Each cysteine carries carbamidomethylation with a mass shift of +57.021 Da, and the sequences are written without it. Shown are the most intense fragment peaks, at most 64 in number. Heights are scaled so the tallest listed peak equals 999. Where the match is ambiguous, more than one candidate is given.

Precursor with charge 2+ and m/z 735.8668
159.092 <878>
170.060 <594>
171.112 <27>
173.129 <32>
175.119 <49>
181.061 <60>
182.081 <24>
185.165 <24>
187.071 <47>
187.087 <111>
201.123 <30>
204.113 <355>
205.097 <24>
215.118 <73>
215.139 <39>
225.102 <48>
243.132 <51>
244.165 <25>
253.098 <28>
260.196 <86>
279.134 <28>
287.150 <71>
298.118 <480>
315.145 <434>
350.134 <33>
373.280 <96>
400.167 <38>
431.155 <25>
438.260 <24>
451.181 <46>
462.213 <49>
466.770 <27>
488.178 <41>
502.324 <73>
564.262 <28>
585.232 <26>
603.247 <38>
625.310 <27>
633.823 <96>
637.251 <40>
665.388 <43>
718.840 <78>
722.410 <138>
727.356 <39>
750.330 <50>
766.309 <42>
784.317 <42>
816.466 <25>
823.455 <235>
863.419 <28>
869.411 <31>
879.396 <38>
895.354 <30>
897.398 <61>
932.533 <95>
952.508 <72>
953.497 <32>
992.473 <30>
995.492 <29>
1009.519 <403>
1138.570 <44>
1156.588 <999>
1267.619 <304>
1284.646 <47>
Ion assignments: 260.196 is y2 +LK, 373.280 is y3 +L, 502.324 is y4 +E, 665.388 is y5 +Y, 722.410 is y6 +G, 823.455 is y7 +T, 952.508 is y8 +E, 1009.519 is y9 +G, 1156.588 is y10 +F, 1284.646 is y11 +Q, 315.145 is b2 +WQ, 462.213 is b3 +F, 1138.570 is y10-18, 1267.619 is y11-17, 633.823 is y11-18^2, 298.118 is b2-17, 287.150 is a2, 727.356 is prec-17^2, 187.071 is internal-GE, 205.097 is internal-FG, 215.139 is internal-EL-28, 243.132 is internal-EL, 350.134 is internal-GYE, 451.181 is internal-ETGY, 159.092 is imm. W
Candidate: WQFGETGYELLK
Confidence in the match: high, 99%
Alternative assignments: -
Modified residues: none | Chemical formula: C70H99N15O20 | Intensity explained: 66% | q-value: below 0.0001 | Protein match: D-lactate dehydrogenase (dld1, O67645) | Position in protein: 451-462 | Neutral mass: 1469.719 Da

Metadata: The material is from Aquifex aeolicus. Sample details: strain: VF5; material: cells; medium: SME mineral medium with thiosulfate under H2/CO2; time: late exponential phase; extract: total protein extract (5% SDS), S-Trap digestion. Enzyme: trypsin. Instrument = Q Exactive; fragmentation = HCD.